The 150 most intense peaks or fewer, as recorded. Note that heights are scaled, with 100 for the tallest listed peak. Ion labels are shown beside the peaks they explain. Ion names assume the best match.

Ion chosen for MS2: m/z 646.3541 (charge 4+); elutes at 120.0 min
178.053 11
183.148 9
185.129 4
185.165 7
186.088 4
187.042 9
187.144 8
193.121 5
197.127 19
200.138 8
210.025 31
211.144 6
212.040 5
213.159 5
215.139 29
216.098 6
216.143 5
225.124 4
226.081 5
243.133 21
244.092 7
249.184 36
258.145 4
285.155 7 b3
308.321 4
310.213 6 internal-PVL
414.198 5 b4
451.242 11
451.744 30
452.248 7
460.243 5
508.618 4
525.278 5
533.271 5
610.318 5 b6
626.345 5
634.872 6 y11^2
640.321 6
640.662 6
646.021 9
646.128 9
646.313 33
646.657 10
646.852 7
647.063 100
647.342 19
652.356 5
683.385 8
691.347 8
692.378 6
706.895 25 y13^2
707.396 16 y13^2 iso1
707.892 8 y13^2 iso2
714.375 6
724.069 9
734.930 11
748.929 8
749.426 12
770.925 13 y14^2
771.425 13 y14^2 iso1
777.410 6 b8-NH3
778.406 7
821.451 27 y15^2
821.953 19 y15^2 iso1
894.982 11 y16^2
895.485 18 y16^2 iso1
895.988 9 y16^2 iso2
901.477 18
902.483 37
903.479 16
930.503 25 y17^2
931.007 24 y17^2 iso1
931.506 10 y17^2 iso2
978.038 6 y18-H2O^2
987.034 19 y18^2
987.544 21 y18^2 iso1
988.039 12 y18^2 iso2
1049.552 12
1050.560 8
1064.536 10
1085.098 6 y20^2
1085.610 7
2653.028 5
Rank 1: VANEPVLAFTQGSPERDALQKALK [very likely, 90%]
Chemical formula: C114H188N32O36 | Calculated mass: 2581.3864 Da | Precursor mass error: +0.3 ppm | Matched intensity: 31% | Bond coverage: 9 of 23 | From protein: Delta-1-pyrroline-5-carboxylate dehydrogenase, mitochondrial (ALDH4A1, P30038) | Protein positions: 32-55 | Observed mass: 2581.387 Da | Order not fixed by the main ion series: V1-N3, P5-V6, G12-S13, P14-K24

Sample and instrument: Organisms in this study: Homo sapiens and Mus musculus. The peptides come from proteins digested with trypsin. The spectra were recorded on Q Exactive.